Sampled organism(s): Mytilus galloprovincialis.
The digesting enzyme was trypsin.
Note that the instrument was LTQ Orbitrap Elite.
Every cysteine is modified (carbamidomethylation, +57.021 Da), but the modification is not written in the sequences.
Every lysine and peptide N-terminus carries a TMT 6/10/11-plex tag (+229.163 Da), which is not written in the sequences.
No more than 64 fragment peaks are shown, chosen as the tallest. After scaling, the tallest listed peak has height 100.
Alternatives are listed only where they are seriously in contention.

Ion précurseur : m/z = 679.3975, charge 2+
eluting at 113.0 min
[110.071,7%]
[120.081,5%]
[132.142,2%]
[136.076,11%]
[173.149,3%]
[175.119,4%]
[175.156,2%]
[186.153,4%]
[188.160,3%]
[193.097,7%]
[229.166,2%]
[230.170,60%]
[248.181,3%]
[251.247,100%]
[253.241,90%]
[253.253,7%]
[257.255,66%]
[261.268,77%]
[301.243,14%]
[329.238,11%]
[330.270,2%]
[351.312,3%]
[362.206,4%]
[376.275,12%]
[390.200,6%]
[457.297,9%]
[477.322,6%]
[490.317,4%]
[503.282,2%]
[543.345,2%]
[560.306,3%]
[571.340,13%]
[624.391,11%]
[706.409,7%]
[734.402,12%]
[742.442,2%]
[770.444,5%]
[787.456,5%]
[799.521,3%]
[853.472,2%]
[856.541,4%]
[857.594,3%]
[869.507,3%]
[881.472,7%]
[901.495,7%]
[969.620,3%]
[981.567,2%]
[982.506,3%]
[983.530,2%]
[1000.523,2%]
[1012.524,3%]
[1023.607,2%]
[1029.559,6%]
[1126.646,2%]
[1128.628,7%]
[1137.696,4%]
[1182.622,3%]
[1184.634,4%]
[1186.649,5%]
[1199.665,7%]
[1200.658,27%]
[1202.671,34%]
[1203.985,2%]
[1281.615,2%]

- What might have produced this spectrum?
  {"VQNYFTK": "99%"}

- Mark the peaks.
  120.081 F immonium; 136.076 Y immonium; 230.170 cleaved tag; 301.243 a1; 329.238 b1; 376.275 y1; 457.297 b2; 477.322 y2; 543.345 a3; 571.340 b3; 624.391 y3; 706.409 a4; 734.402 b4; 787.456 y4; 853.472 a5; 881.472 b5; 901.495 y5; 1012.524 y6-NH3; 1029.559 y6

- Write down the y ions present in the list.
  y1, y2, y3, y4, y5 and y6.

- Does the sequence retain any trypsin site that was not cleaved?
  Missed cleavages: none.

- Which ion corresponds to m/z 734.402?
  m/z 734.402 = b4; the first 4 residues (VQNY), charge 1+.

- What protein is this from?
  Uncharacterized protein (MGAL_10B018132, A0A8B6GAU2), residues 128 to 134.